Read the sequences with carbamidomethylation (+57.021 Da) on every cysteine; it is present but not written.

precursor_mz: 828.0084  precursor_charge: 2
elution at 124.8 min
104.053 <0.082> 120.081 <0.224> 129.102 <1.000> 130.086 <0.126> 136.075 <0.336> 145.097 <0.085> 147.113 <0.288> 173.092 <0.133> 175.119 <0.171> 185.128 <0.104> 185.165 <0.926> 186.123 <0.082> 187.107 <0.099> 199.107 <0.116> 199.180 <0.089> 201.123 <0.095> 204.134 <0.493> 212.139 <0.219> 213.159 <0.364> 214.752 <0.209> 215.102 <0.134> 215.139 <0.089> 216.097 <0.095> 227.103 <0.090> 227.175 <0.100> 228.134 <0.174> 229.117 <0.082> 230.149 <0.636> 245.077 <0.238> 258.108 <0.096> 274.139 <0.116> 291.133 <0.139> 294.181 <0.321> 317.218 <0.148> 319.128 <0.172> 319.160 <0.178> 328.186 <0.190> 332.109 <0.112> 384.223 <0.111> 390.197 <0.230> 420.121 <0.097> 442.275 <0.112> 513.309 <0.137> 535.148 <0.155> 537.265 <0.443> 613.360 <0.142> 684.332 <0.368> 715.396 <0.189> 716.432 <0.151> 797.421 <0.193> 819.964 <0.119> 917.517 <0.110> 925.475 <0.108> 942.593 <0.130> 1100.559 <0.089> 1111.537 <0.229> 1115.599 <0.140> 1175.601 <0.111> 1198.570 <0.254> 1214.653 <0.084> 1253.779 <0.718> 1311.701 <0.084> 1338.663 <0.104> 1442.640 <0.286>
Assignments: 147.113 = y1 +K; 204.134 = y2 +G; 317.218 = y3 +I; 716.432 = y7; 942.593 = y9 +II; 1253.779 = y12 +PTI; 173.092 = b2 +TA; 274.139 = b3 +T; 613.360 = b12^2+; 129.102 = y1-H2O; 130.086 = y1-NH3; 186.123 = y2-H2O; 187.107 = y2-NH3; 384.223 = b4-H2O; 145.097 = a2
Best match: TATKPTIIIANTIIGK
How sure: 0.99
Also possible: -
Modifications: none
Monoisotopic mass: 1654.0029 Da
Precursor mass error: -0.4 ppm
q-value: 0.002
Precursor neutral mass: 1654.002 Da

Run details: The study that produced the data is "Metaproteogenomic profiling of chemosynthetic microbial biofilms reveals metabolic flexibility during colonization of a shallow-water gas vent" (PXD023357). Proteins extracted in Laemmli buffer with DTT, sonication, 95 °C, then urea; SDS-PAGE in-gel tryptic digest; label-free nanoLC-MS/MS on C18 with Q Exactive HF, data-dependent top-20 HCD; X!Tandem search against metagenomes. Conditions of this sample: organism: microbial mat metagenome (Epsilon- and Gammaproteobacteria); material: filamentous microbial biofilm; setting: shallow-water marine gas vent, about 3 m depth; extract: total protein, Laemmli buffer and urea, in-gel trypsin digest; method: label-free nanoLC-MS/MS, C18, Q Exactive HF, data-dependent acquisition. Digestion enzyme: trypsin.